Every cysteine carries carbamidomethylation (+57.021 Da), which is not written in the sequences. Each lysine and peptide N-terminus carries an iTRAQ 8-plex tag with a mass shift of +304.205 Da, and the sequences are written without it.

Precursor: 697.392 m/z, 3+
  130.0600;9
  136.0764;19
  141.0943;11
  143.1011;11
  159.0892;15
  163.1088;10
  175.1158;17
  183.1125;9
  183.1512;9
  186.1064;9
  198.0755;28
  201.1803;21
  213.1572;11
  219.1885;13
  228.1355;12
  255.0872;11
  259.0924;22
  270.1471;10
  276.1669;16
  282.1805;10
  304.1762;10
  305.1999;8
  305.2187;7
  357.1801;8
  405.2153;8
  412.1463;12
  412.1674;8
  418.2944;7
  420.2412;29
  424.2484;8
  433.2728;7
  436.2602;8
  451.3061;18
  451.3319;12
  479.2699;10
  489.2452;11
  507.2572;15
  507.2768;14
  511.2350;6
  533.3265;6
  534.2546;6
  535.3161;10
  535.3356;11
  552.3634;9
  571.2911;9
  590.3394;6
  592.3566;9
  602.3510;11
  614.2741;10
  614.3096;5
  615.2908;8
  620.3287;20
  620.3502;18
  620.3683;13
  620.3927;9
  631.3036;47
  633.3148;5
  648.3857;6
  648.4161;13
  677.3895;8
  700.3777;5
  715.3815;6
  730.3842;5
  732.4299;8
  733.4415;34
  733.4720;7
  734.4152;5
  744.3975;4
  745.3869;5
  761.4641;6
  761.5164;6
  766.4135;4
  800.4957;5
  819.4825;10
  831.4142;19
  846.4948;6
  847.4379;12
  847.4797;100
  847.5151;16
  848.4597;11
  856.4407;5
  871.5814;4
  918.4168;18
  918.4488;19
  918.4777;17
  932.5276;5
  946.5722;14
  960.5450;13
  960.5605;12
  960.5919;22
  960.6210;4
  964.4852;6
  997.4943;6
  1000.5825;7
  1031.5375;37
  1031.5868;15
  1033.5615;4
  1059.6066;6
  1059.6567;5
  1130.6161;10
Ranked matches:
#1 DSILNLVLSSLPEETR: 0.99
Elemental formula: C84[13C]7H156N23[15N]O31
Bond coverage: 15 of 15
Residues whose order the peaks leave open: none
Fragment matches: 847.4797 -> b5 | 631.3036 -> y5 | 1031.5375 -> y9 | 733.4415 -> b4 | 420.2412 -> b1 | 918.4488 -> y8 | 831.4142 -> y7 | 620.3502 -> b3 | 175.1158 -> y1 | 276.1669 -> y2 | 507.2572 -> y9-H2O++ | 507.2768 -> b2 | 960.5605 -> b6 | 602.3510 -> b3-H2O | 614.2741 -> y5-NH3 | 1130.6161 -> y10 | 479.2699 -> a2 | 592.3566 -> a3 | 405.2153 -> y3 | 534.2546 -> y4 | 744.3975 -> y6

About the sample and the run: The sample under study is from Arachis hypogaea. Experimental condition: run type: fraction series; material: shell; extract: high-pH reversed-phase peptide fraction; itraq channels: mixed treatment conditions. The digesting enzyme was trypsin. Instrument: TripleTOF 5600.